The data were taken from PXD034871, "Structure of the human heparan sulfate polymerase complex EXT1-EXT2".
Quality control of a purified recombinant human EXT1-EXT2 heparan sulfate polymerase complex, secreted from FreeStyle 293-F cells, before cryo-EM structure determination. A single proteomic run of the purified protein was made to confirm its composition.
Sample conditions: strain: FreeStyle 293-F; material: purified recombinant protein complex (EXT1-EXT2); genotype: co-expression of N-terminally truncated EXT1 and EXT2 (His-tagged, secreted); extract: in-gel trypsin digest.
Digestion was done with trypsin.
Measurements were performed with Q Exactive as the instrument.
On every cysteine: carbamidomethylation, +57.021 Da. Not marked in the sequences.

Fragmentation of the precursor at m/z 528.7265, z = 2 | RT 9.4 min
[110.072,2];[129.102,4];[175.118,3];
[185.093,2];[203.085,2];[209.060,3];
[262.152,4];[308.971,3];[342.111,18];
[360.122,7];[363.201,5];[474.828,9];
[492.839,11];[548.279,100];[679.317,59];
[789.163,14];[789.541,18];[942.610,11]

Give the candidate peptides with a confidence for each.
ETM[+15.9949]MGQTSR
Certainty: 99%
Other possibilities: nothing close

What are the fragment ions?
175.12 y1; 262.15 y2; 360.12 b3-18; 363.20 y3; 548.28 y5; 679.32 y6